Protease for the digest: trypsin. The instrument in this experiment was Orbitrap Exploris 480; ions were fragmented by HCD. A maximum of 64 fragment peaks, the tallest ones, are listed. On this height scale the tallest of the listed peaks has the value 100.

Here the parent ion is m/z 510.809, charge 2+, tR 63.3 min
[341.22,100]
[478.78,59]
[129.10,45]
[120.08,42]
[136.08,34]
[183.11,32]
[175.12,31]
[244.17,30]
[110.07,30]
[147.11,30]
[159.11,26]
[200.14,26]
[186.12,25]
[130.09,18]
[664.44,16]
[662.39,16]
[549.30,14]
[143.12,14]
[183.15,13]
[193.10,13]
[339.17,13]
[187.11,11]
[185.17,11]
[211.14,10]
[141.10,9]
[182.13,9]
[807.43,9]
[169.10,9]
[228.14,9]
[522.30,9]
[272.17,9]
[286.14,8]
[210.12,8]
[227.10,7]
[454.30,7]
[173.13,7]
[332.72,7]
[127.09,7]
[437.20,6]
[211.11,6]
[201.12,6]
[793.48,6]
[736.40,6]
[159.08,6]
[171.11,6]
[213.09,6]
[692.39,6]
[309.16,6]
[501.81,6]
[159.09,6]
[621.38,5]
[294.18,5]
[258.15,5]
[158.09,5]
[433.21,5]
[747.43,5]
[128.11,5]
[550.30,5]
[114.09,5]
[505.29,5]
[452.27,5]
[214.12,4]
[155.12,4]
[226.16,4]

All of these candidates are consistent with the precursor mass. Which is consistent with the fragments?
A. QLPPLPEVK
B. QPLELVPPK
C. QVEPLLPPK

Candidate C, QVEPLLPPK.

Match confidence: 99%
Marked peaks: 341.22 y3 | 129.10 y1-H2O | 244.17 y2 | 147.11 y1 | 200.14 a2 | 130.09 y1-NH3 | 664.44 y6 | 662.39 b6-H2O | 549.30 b5-H2O | 339.17 b3-H2O | 228.14 b2 | 210.12 b2-H2O | 454.30 y4 | 332.72 y6²⁺ | 437.20 b4-NH3 | 211.11 b2-NH3 | 793.48 y7 | 226.16 y2-H2O